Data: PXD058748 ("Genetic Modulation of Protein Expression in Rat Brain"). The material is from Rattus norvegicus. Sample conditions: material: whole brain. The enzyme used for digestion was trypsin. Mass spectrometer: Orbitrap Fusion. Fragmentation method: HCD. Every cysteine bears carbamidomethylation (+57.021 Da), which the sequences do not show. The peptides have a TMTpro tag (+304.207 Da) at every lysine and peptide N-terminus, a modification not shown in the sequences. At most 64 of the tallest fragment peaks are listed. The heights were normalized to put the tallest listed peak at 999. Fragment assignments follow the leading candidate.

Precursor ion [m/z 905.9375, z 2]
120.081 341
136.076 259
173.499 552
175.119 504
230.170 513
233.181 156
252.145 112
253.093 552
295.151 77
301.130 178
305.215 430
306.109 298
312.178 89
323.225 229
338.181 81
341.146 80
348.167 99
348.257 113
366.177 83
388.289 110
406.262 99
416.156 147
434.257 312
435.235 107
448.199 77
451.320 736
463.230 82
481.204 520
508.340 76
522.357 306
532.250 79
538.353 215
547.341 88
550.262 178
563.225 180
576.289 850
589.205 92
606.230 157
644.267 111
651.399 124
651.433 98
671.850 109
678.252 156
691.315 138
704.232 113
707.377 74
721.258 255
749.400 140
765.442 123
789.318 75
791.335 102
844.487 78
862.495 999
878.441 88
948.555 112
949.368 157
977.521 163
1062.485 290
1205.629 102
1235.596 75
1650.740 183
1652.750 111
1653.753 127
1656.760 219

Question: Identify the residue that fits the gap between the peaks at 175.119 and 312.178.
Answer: The gap amounts to 137.059; the matching residue is histidine (H) at residue mass 137.059.

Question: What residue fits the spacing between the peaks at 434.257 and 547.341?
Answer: The residue mass of leucine or isoleucine (L/I) is 113.084, which matches the gap of 113.084.

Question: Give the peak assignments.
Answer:
- 175.12: y1 +R
- 312.18: y2 +H
- 576.29: y4 +YT
- 691.32: y5 +D
- 1062.49: y8 +EIE
- 434.26: b1 +E
- 547.34: b2 +L
- 749.40: b4 +SD
- 878.44: b5 +E
- 1235.60: b8 +IED
- 295.15: y2-NH3
- 406.26: a1
- 136.08: imm. Y
- 305.22: intact tag

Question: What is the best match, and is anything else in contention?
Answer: ELSDEIEDYTHR (99%)

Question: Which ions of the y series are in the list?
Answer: y1, y2, y4, y5 and y8.

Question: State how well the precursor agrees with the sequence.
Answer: We calculate m/z 905.9426, so the error is -5.6 ppm.

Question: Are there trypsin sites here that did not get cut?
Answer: Missed sites: 0.